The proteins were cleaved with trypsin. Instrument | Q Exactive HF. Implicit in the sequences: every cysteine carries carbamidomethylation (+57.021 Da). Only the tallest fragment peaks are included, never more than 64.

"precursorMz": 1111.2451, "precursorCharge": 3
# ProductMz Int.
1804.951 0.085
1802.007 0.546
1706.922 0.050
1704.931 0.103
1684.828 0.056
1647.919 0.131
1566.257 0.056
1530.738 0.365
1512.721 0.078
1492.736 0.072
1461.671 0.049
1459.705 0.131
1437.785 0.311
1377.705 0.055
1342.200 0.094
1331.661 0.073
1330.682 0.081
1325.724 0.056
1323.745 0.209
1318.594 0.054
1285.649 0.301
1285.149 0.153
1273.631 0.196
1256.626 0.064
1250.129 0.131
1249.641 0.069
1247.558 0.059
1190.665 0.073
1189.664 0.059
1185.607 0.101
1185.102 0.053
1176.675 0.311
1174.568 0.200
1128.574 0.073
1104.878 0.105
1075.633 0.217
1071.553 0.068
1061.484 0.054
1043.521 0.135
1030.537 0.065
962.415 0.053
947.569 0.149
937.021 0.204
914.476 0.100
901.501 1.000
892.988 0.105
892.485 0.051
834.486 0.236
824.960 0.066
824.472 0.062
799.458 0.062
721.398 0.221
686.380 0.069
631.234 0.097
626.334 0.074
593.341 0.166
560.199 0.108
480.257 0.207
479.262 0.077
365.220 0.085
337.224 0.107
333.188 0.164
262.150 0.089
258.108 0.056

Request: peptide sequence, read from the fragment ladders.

The precursor, m/z 1111.2451 with charge state 3+, has neutral mass 3330.713 Da.

Start at 19.018 (water plus a proton) and follow the y series from the C-terminus:
y2 262.150: +243.132 = a gap that fits D + K, or R + S (order open)
y3 333.188: +71.038 = A
y4 480.257: +147.069 = F
y5 593.341: +113.084 = L/I
y6 721.398: +128.057 = Q
y7 834.486: +113.088 = L/I
y8 947.569: +113.083 = L/I
y9 1075.633: +128.064 = Q
y10 1176.675: +101.042 = T
y11 1323.745: +147.070 = F
y12 1437.785: +114.040 = N
y14 1647.919: +210.134 = a gap that fits L/I + P (order open)
y15 1704.931: +57.012 = G
End of the y ladder to MH+: 1626.79 = a gap, not read here

b ladder, read from the N-terminal end, beginning with a proton (1.007):
b? 686.380: +685.373 = a gap, not read here
b? 799.458: +113.078 = L/I
b? 914.476: +115.018 = D
b? 1043.521: +129.045 = E
b? 1174.568: +131.047 = M
b? 1273.631: +99.063 = V
b? 1459.705: +186.074 = a gap that fits W, or A + D, or E + G (order open)
b? 1530.738: +71.033 = A
b? 1684.828: +154.090 = a gap that fits G + P (order open)

Given the precursor mass, the b ion at 1530.738 and the y ion at 1704.931 break bonds that are 97.06 apart: P

The steps fix (685.373 Da)LDEMV(186.074 Da)APG(210.134 Da)NFTQLLQLFA(243.132 Da), where a mass stands for residues that they leave open. Read L as L or I.

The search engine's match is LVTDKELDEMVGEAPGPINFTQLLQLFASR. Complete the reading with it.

685.373 Da is LVTDKE, whose residues add up to 685.365.
186.074 Da is GE, whose residues add up to 186.064.
210.134 Da is PI, whose residues add up to 210.137.
243.132 Da is SR, whose residues add up to 243.133.
Total: 3330.717 Da calculated, 3330.713 Da from the precursor.

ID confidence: 99%
Fragment assignments:
901.501: y16^2
1802.007: y16
1530.738: b14
1176.675: y10
1437.785: y12
834.486: y7
721.398: y6
1075.633: y9
1323.745: y11
480.257: y4
937.021: y17^2
1174.568: b10
1273.631: b11
593.341: y5
333.188: y3
947.569: y8
1043.521: b9
1647.919: y14
1459.705: b13
892.988: y16-NH3^2
1704.931: y15
914.476: b8
262.150: y2
365.220: internal PGPI
1330.682: b12
1512.721: b14-H2O
479.262: internal PGPIN
626.334: internal PGPINF
1249.641: b23^2
686.380: b6
1256.626: b11-NH3
799.458: b7
824.472: y14^2
258.108: internal GEA
1684.828: b16
892.485: y16-H2O^2